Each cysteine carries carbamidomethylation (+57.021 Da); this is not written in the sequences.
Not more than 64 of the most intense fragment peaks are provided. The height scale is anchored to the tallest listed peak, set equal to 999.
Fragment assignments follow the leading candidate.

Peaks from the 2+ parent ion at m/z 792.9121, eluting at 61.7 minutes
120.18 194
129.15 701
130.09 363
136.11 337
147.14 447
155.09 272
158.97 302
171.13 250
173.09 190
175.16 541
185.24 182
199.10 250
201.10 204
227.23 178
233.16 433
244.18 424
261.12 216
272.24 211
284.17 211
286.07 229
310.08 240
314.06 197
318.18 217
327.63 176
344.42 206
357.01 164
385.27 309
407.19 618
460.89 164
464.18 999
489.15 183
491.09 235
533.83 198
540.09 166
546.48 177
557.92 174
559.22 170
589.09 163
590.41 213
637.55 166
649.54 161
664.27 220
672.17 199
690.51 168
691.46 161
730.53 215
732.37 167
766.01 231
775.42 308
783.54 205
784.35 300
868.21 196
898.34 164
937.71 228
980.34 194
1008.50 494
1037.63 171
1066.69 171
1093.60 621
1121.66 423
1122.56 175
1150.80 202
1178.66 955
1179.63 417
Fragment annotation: imm F 120.18, y1-H2O 129.15, imm Y 136.11, y1 147.14, y2 310.08, y3 407.19, y4 464.18, b5 589.09, precursor-H2O 2+ 784.35, b9 1008.50, b10 1121.66, b10 13C 1122.56, b11 1178.66, b11 13C 1179.63
Suggested sequence: GFRVEFNSALGPYK (confidence 0.99)
Formula: C74H109N19O20; Precursor error: +0.0 ppm; Explained intensity: 36%; Cleavages seen: 6 of 13; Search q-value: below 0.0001; Residues the ladder does not order: G1-E5, F6-A9

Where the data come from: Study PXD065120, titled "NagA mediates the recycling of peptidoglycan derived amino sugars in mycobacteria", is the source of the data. In terms of species, the sample is from Mycolicibacterium smegmatis. Cleaved with trypsin. Which instrument? Orbitrap Fusion. Low-resolution MS/MS; allow 0.5 m/z on fragment masses.